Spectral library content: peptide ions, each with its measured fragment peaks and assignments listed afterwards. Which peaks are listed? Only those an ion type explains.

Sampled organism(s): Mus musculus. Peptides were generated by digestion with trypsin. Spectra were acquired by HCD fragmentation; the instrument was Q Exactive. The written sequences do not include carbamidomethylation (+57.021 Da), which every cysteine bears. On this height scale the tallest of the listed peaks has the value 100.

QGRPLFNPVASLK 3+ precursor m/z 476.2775
120.081:100 [F immonium];
129.102:49 [y(1)-H2O];
130.086:24 [y(1)-NH3];
147.112:41 [y(1)];
307.697:16 [y(6)++];
347.228:13 [y(3)];
398.217:15 [b(7)-H2O++];
418.266:29 [y(4)];
517.332:8 [y(5)];
535.297:30 [b(5)-NH3];
552.322:19 [b(5)];
614.384:41 [y(6)];
682.364:14 [b(6)-NH3];
699.392:21 [b(6)];
796.404:19 [b(7)-NH3];
813.429:15 [b(7)]
Chance of being right: 99%

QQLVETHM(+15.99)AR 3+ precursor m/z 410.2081
86.096:100 [L/I immonium];
101.071:17 [a(1)];
102.055:24 [E immonium];
110.071:56 [H immonium];
175.117:35 [y(1)];
233.628:16 [y(4)-CH4SO++];
239.112:18 [b(2)-H2O];
240.095:19 [b(2)-NH3];
246.154:17 [y(2)];
265.627:11 [y(4)++];
284.152:11 [y(5)-CH4SO++];
316.149:13 [y(5)++];
329.190:33 [y(3)-CH4SO];
371.665:16 [y(6)-H2O++];
393.188:16 [y(3)];
466.246:12 [y(4)-CH4SO];
567.297:14 [y(5)-CH4SO];
631.291:12 [y(5)];
760.338:13 [y(6)]
Chance of being right: 99%